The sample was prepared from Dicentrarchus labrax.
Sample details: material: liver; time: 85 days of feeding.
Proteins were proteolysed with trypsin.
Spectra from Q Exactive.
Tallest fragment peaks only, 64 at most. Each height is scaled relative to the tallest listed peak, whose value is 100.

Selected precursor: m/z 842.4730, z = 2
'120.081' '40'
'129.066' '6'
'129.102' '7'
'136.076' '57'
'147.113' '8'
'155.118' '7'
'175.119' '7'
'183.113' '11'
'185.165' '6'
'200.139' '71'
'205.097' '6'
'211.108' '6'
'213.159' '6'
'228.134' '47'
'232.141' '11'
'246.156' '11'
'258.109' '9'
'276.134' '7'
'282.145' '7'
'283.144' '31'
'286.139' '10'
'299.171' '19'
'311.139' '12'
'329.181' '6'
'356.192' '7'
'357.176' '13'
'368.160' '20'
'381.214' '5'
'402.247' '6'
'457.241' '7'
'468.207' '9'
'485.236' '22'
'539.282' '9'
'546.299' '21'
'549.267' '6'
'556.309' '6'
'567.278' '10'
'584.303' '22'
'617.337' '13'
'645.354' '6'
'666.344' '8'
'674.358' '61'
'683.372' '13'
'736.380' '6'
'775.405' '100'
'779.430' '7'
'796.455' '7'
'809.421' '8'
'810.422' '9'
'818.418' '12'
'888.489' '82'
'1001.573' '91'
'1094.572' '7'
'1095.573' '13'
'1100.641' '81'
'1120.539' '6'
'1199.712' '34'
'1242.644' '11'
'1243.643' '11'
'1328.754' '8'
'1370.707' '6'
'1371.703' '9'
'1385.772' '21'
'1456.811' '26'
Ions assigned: 175.12 y1+ +R, 232.14 y2+ +G, 402.25 y4+ +GI, 546.30 y6+ +GS, 617.34 y7+ +A, 674.36 y8+ +G, 775.41 y9+ +T, 888.49 y10+ +I, 1001.57 y11+ +L, 1100.64 y12+ +V, 1199.71 y13+ +V, 1328.75 y14+ +E, 1385.77 y15+ +G, 1456.81 y16+ +A, 228.13 b2+ +NI, 299.17 b3+ +A, 356.19 b4+ +G, 485.24 b5+ +E, 584.30 b6+ +V, 683.37 b7+ +V, 796.46 b8+ +L, 211.11 b2-NH3+, 282.15 b3-NH3+, 468.21 b5-NH3+, 567.28 b6-NH3+, 666.34 b7-NH3+, 779.43 b8-NH3+, 200.14 a2+, 457.24 a5+, 556.31 a6+, 129.07 int(AG), 185.17 int(VL-CO), 213.16 int(VL), 258.11 int(AGE), 286.14 int(GEV), 357.18 int(AGEV)
Possible identities:
* NIAGEVVLITGAGSGIGR | 99%
Modified residues: none
Formula: C72H126N22O24
Mass error: -0.1 ppm
Matched intensity: 72%
Cleavages seen: 14 of 17
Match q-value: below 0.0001
Measured neutral mass: 1682.931 Da